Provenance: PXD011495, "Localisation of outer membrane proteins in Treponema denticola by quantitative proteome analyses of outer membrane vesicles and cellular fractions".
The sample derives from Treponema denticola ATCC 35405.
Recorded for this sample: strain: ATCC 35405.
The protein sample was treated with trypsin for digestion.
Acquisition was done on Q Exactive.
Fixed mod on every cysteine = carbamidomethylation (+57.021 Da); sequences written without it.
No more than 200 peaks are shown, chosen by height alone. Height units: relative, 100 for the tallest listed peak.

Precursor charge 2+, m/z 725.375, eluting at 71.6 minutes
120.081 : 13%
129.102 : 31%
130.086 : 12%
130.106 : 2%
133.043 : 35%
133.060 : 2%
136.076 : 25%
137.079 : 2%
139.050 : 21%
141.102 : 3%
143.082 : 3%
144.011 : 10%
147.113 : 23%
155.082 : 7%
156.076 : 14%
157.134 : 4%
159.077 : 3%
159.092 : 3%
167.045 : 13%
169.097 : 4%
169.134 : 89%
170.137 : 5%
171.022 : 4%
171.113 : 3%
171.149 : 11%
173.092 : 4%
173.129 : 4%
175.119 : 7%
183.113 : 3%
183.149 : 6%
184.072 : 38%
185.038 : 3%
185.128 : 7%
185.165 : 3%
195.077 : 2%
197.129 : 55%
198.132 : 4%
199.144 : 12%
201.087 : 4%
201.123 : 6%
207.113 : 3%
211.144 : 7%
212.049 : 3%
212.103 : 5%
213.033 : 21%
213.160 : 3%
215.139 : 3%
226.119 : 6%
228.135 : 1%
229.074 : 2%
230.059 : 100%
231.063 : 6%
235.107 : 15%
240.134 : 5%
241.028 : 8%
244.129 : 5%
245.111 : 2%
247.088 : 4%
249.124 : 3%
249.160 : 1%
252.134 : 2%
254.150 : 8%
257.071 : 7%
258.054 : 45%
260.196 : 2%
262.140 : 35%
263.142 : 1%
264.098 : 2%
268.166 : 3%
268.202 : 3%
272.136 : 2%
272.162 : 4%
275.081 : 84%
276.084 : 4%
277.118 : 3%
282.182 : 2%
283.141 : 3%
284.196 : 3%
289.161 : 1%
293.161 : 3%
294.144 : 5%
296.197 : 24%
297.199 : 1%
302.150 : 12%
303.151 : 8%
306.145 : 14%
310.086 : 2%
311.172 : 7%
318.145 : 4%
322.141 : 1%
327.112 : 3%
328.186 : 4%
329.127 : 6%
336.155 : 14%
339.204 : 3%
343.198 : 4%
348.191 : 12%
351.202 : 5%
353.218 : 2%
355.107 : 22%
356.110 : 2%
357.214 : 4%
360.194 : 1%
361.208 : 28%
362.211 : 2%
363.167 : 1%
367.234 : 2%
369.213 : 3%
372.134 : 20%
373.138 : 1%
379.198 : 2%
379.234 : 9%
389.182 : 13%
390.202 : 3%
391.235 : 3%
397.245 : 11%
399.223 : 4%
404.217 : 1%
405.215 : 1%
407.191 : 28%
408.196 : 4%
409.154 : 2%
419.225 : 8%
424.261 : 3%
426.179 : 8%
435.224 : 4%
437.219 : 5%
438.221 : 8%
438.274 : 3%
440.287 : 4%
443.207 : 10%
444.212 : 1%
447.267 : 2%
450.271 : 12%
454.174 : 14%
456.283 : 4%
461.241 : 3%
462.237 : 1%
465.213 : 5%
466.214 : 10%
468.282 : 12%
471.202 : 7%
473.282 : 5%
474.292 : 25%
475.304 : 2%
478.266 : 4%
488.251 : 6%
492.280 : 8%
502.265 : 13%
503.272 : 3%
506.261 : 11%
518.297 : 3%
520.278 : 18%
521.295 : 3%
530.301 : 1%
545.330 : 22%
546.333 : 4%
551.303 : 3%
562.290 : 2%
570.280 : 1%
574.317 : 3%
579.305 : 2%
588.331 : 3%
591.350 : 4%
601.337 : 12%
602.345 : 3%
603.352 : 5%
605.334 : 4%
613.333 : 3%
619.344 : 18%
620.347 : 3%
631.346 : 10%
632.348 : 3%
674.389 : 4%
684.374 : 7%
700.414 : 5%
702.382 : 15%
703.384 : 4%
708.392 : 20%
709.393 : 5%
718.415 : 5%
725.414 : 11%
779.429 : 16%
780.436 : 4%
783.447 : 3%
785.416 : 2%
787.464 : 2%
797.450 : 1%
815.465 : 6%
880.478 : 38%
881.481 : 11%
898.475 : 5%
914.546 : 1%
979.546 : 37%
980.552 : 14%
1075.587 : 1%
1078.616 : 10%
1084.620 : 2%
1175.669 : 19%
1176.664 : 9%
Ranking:
- CNPVVTAYALVDK	99%
Modifications: only the fixed ones; Monoisotopic mass: 1448.7334 Da; Share of listed intensity explained: 46%; Bonds covered: 11 of 12; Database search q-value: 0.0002; Source protein: Peptidase, M24 family protein (TDE_1482, Q73MM6); Protein positions: 208-220; Order taken from the database: C1-N2
Annotation:
* 129.102 = y1-H2O
* 130.086 = y1-NH3
* 130.106 = y1-H2O M+1
* 133.043 = a1
* 136.076 = imm(Y)
* 137.079 = imm(Y) M+1
* 147.113 = y1
* 244.129 = y2-H2O
* 245.111 = y2-NH3
* 247.088 = a2
* 254.150 = VTA-H2O internal
* 257.071 = b2-H2O
* 258.054 = b2-NH3
* 262.140 = y2
* 263.142 = y2 M+1
* 272.162 = VTA internal
* 275.081 = b2
* 276.084 = b2 M+1
* 284.196 = ALV internal
* 296.197 = PVV internal
* 297.199 = PVV internal M+1
* 306.145 = AYA internal
* 311.172 = NPV internal
* 318.145 = TAY-H2O internal
* 328.186 = LVD internal
* 336.155 = TAY internal
* 343.198 = y3-H2O
* 348.191 = YAL internal
* 355.107 = b3-NH3
* 356.110 = b3-NH3 M+1
* 361.208 = y3
* 362.211 = y3 M+1
* 372.134 = b3
* 373.138 = b3 M+1
* 397.245 = PVVT internal
* 399.223 = ALVD internal
* 407.191 = TAYA internal
* 408.196 = TAYA internal M+1
* 435.224 = VTAY internal
* 443.207 = a4
* 444.212 = a4 M+1
* 454.174 = b4-NH3
* 456.283 = y4-H2O
* 468.282 = PVVTA internal
* 471.202 = b4
* 474.292 = y4
* 545.330 = y5
* 546.333 = y5 M+1
* 631.346 = PVVTAY internal
* 632.348 = PVVTAY internal M+1
* 708.392 = y6
* 709.393 = y6 M+1
* 779.429 = y7
* 780.436 = y7 M+1
* 880.478 = y8
* 881.481 = y8 M+1
* 979.546 = y9
* 980.552 = y9 M+1
* 1078.616 = y10
* 1175.669 = y11
* 1176.664 = y11 M+1